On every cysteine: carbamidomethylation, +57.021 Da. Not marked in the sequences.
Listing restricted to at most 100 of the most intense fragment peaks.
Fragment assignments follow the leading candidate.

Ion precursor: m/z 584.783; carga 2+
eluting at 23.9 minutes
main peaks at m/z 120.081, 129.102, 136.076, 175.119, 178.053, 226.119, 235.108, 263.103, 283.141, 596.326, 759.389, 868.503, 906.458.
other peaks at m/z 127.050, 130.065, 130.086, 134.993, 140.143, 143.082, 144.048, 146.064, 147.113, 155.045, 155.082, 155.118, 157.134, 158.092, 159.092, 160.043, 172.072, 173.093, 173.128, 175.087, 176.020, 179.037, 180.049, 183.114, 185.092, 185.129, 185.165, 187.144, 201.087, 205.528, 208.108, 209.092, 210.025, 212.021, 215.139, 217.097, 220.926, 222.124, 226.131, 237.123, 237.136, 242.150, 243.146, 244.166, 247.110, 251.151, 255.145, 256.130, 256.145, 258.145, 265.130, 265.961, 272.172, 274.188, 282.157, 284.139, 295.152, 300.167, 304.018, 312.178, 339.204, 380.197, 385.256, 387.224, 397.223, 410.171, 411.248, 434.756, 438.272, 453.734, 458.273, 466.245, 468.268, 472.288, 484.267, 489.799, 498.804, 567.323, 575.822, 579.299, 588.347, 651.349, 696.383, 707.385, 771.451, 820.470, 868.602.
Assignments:
175.119	y_1 +R
312.178	y_2 +H
411.248	y_3 +V
468.268	y_4 +G
596.326	y_5 +Q
759.389	y_6 +Y
380.197	y_6++
906.458	y_7 +F
453.734	y_7++
263.103	b_2 +DF
410.171	b_3 +F
158.092	y_1-NH3
295.152	y_2-NH3
579.299	y_5-NH3
235.108	a_2
120.081	immonium F
136.076	immonium Y
Shortlist:
1. DFFYQGVHR 0.99
Modified residues: none; Elemental formula: C55H73N15O14; Share of listed intensity explained: 28%; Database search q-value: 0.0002; Protein: NACHT, LRR and PYD domains-containing protein 8 (NLRP8, Q86W28); Residues: 176-184; Species: Homo sapiens; Neutral mass: 1167.551 Da; Order not shown by the fragments: D1-F2

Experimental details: Sample from Homo sapiens. Sample details: material: oocyte (single cell); time: germinal vesicle stage; treatment: none (immature). The proteins had been digested by trypsin. Mass spectrometer: Q Exactive HF. Fragmentation method: HCD.